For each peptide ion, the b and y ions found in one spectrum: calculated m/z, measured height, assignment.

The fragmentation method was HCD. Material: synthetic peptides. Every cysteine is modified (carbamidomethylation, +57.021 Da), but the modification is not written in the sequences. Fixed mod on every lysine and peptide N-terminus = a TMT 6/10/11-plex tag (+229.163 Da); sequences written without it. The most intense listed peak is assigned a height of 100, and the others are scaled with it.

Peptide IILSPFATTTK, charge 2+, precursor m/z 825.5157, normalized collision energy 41
343.254 100 b1
376.276 27 y1
456.338 78 b2
477.323 21 y2
569.422 45 b3
578.371 22 y3
656.454 30 b4
679.419 21 y4
750.456 16 y5
897.524 5 y6
900.576 6 b6
971.613 4 b7
994.577 28 y7
1072.660 2 b8
1081.609 12 y8
1194.693 6 y9
1307.777 4 y10

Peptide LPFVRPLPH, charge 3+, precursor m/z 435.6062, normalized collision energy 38
156.077 54 y1
232.137 2 y4 2+
253.130 35 y2
343.254 79 b1
366.214 1 y3
421.776 76 b5 2+
440.307 5 b2
463.266 3 y4
470.303 40 b6 2+
481.782 9 y8 2+
526.845 100 b7 2+
575.371 5 b8 2+
587.375 30 b3
619.367 3 y5
686.444 9 b4
718.436 4 y6
865.504 5 y7
962.557 5 y8

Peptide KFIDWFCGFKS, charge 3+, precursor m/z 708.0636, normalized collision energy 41
294.218 11 b1 2+
367.752 14 b2 2+
424.294 7 b3 2+
463.308 14 y2
481.807 100 b4 2+
574.847 6 b5 2+
587.428 9 b1
610.376 7 y3
648.381 3 b6 2+
667.398 16 y4
728.397 1 b7 2+
734.497 6 b2
756.907 2 b8 2+
827.428 13 y5
847.581 2 b3
962.608 17 b4
974.497 6 y6
1148.687 2 b5
1160.576 4 y7
1275.603 2 y8

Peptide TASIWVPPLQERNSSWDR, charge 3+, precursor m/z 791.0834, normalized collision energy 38
175.119 100 y1
290.146 3 y2
331.218 23 b1
402.255 16 b2
460.720 12 y7 2+
476.225 4 y3
489.287 44 b3
563.257 4 y4
589.271 2 y9 2+
602.371 75 b4
650.289 5 y5
694.339 4 y11 2+
742.866 44 y12 2+
788.450 66 b5
792.400 9 y13 2+
885.440 10 y14 2+
887.519 33 b6
941.982 4 y15 2+
985.498 8 y16 2+
1021.016 7 y17 2+
1099.066 10 b17 2+
1387.671 2 y11
1484.724 4 y12

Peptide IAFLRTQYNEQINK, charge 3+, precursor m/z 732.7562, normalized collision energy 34
343.254 59 b1
376.276 56 y1
414.291 30 b2
415.776 22 b5 2+
466.300 6 b6 2+
490.319 100 y2
530.329 11 b7 2+
561.360 32 b3
603.403 50 y3
611.861 5 b8 2+
668.882 18 b9 2+
674.444 18 b4
731.461 49 y4
761.912 3 y10 2+
797.433 55 b11 2+
818.454 9 y11 2+
830.545 3 b5
853.975 17 b12 2+
860.504 16 y5
891.989 15 y12 2+
910.996 13 b13 2+
927.507 61 y13 2+
974.547 11 y6
1137.610 5 y7

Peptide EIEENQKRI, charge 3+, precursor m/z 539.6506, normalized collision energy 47
288.203 8 y2
359.213 100 b1
387.263 5 y4 2+
472.297 55 b2
508.806 6 y6 2+
573.327 30 y7 2+
601.339 60 b3
665.374 14 b7 2+
730.382 45 b4
844.425 17 b5
972.484 12 b6

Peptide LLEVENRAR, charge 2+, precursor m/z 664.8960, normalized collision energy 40
175.119 54 y1
246.156 26 y2
343.254 100 b1
372.709 2 y6 2+
402.257 10 y3
456.338 44 b2
493.773 5 y8 2+
516.300 19 y4
542.322 24 b7 2+
577.840 8 b8 2+
585.381 96 b3
645.343 5 y5
684.449 40 b4
744.411 14 y6
813.492 41 b5
873.454 10 y7
927.535 27 b6
986.538 19 y8
1083.636 9 b7

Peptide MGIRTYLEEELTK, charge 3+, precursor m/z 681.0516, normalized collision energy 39
344.212 13 b4 2+
360.229 8 y4 2+
361.211 20 b1
376.276 100 y1
418.232 9 b2
476.268 10 b6 2+
477.323 96 y2
531.316 18 b3
532.810 9 b7 2+
590.407 59 y3
597.331 34 b8 2+
661.852 26 b9 2+
719.450 35 y4
726.374 48 b10 2+
782.916 6 b11 2+
812.461 5 y11 2+
833.440 10 b12 2+
840.972 9 y12 2+
848.493 26 y5
977.535 15 y6
1090.619 7 y7

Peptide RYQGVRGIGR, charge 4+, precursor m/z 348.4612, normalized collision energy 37
175.119 74 y1
193.639 21 b1 2+
232.140 80 y2
279.677 6 y5 2+
329.211 9 y6 2+
330.533 13 b6 3+
339.200 16 b3 2+
345.224 18 y3
349.540 3 b7 3+
357.722 56 y7 2+
367.711 31 b4 2+
386.271 4 b1
402.246 100 y4
417.245 18 b5 2+
421.751 22 y8 2+
503.283 35 y9 2+
523.806 5 b7 2+
549.335 28 b2
558.347 17 y5
608.859 4 b9 2+
734.415 9 b4
833.483 6 b5